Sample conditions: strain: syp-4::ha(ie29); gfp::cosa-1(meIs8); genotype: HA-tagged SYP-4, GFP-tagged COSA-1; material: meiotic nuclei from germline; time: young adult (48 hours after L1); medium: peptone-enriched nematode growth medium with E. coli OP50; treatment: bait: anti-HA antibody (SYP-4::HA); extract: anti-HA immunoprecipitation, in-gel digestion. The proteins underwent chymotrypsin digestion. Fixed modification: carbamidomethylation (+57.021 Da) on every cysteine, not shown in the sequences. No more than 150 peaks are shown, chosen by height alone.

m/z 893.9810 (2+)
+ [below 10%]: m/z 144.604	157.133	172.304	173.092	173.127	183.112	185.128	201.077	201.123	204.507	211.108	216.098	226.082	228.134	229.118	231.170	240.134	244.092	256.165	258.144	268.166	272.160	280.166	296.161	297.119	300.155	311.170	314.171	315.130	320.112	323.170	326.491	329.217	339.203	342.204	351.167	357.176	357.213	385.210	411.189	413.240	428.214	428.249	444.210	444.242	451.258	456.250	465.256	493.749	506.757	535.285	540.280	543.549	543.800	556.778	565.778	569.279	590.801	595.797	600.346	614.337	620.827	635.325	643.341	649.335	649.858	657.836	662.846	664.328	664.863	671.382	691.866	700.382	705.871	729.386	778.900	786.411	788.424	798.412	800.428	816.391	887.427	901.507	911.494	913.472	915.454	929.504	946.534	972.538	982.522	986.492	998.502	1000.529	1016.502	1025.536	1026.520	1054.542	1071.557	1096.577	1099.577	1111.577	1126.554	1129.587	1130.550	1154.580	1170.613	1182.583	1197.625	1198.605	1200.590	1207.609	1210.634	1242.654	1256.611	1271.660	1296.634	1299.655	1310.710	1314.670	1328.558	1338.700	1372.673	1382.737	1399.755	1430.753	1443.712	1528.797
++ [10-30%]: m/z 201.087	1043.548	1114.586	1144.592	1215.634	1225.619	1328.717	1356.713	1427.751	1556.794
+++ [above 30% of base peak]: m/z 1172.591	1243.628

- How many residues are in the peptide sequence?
  16 amino acid residues.

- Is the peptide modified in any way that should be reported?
  Yes, namely acetylation on the N-terminus.

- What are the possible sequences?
  [Acetyl]-SKVSRESLNEAIAEVL (prob. 95%)

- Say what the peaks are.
  157.133 = internal-AI-CO, 173.092 = internal-EA-CO, 173.127 = internal-SL-CO, 183.112 = internal-SL-H2O, 185.128 = internal-AI, 201.087 = internal-EA, 201.123 = internal-SL, 211.108 = internal-EV-H2O, 216.098 = internal-NE-CO, 226.082 = internal-NE-H2O, 228.134 = internal-LN, 229.118 = internal-EV, 231.170 = y2, 240.134 = b2-H2O, 244.092 = internal-NE, 256.165 = internal-AIA, 258.144 = b2, 296.161 = internal-EAI-H2O, 297.119 = internal-NEA-H2O, 300.155 = internal-AEV, 314.171 = internal-EAI, 315.130 = internal-NEA, 329.217 = a3, 339.203 = b3-H2O, 342.204 = y3-H2O, 357.176 = internal-LNE, 357.213 = b3, 385.210 = internal-EAIA, 413.240 = y4-H2O, 428.214 = internal-LNEA, 444.210 = internal-ESLN, 444.242 = b4, 456.250 = b8-H2O(2+), 465.256 = b8(2+), 600.346 = b5, 705.871 = b13-NH3(2+), 729.386 = b6, 778.900 = b14(2+), 798.412 = b7-H2O, 901.507 = a8, 911.494 = b8-H2O, 929.504 = b8, 1025.536 = b9-H2O, 1026.520 = b9-NH3, 1043.548 = b9, 1144.592 = a10, 1154.580 = b10-H2O, 1172.591 = b10, 1215.634 = a11, 1225.619 = b11-H2O, 1243.628 = b11, 1328.717 = a12, 1338.700 = b12-H2O, 1356.713 = b12, 1399.755 = a13, 1427.751 = b13, 1430.753 = y13, 1528.797 = a14, 1556.794 = b14

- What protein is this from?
  Large ribosomal subunit protein uL1 (rpl-10a, Q9N4I4), residues 2 to 17.

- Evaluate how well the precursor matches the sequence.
  Theory gives m/z 893.9809; the error is then +0.1 ppm.

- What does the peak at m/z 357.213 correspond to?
  What appears at m/z 357.213 is b3, namely the first 3 residues (SKV), charge 1+.